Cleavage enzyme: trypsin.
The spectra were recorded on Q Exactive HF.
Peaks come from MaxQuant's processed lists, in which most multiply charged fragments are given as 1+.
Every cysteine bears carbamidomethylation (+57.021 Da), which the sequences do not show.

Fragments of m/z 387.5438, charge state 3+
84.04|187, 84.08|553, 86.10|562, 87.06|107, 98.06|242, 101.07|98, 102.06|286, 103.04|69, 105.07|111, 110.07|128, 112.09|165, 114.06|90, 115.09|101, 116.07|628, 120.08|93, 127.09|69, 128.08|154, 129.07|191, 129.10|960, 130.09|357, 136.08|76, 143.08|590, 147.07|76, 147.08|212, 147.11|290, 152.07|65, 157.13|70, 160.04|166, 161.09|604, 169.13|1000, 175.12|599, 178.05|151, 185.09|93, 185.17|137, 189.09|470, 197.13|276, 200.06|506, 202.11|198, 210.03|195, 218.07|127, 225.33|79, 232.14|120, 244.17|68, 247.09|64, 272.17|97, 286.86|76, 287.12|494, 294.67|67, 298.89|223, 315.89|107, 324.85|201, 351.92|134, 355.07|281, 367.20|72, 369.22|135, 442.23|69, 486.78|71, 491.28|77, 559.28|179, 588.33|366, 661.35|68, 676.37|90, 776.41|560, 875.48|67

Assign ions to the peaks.
129.10 → y1-H2O
161.09 → a2
776.41 → y7
84.08 → K-NH3 immonium
189.09 → b2
588.33 → y5
130.09 → y1-NH3
147.11 → y1
102.06 → E immonium
324.85 → y9+++
84.04 → E-H2O immonium
491.28 → y4
367.20 → b4-H2O
486.78 → y9++
442.23 → internal PSKE
294.67 → y5++
875.48 → y8

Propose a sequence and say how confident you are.
STPVSTPSKEK - very strong